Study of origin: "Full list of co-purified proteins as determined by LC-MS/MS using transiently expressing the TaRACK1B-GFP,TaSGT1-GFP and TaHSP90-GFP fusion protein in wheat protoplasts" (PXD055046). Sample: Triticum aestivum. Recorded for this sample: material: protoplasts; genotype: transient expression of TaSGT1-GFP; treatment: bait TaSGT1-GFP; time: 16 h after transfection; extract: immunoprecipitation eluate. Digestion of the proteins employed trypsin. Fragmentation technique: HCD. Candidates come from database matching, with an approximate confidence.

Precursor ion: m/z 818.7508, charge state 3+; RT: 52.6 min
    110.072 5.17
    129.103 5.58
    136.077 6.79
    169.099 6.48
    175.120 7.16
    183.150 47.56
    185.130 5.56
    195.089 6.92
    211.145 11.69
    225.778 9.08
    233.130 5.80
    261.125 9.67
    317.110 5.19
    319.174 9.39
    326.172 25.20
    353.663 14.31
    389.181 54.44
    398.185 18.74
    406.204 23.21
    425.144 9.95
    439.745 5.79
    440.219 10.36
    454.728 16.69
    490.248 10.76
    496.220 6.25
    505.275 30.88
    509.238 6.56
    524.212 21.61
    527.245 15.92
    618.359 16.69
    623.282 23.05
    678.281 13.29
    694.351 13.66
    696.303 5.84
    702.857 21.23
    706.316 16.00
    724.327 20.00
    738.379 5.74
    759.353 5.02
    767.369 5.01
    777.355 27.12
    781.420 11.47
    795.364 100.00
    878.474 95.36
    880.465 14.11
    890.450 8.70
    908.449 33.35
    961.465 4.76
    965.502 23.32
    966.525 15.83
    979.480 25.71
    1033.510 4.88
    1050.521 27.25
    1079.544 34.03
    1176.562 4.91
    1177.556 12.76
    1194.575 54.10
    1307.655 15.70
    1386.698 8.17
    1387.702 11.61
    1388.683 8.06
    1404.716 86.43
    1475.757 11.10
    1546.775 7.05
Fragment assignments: 795.364 b8 | 878.474 y8 | 1404.716 y13 | 389.181 y4-NH3 | 1194.575 y11 | 183.150 internal PI-CO | 1079.544 y10 | 908.449 b9 | 505.275 y5 | 1050.521 b11 | 777.355 b8-H2O | 979.480 b10 | 326.172 internal PID | 965.502 y9 | 406.204 y4 | 623.282 b6 | 524.212 b5 | 702.857 y13++ | 724.327 b7 | 398.185 b8++ | 454.728 b9++ | 618.359 y6 | 706.316 b7-H2O | 527.245 internal PIDNS | 1307.655 y12 | 353.663 b7-H2O++ | 694.351 y13-NH3++ | 1177.556 y11-NH3 | 211.145 internal PI | 1387.702 y13-NH3 | 781.420 y7 | 1475.757 y14 | 490.248 b10++ | 425.144 b4 | 261.125 internal PY | 319.174 y3 | 890.450 b9-H2O | 1386.698 y13-H2O | 175.120 y1 | 1546.775 y15 | 195.089 b2 | 136.077 immonium Y | 169.099 internal AP | 233.130 internal PY-CO | 439.745 y8++ | 738.379 y14++ | 185.130 internal AI | 317.110 internal DNS | 110.072 immonium H | 767.369 a8 | 1176.562 y11-H2O | 1033.510 b11-NH3 | 961.465 b10-H2O
Sequence: GHN(+0.98)DVVTAIAAPIDNSPYIVSGSR 0.95
Molecular formula: C106H168N30O37; Calculated mass: 2453.2187 Da; Precursor mass error: +4.8 ppm; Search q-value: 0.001; Observed mass: 2453.231 Da; Stretches of unproven order: G1-H2, N3-D4, G22-S23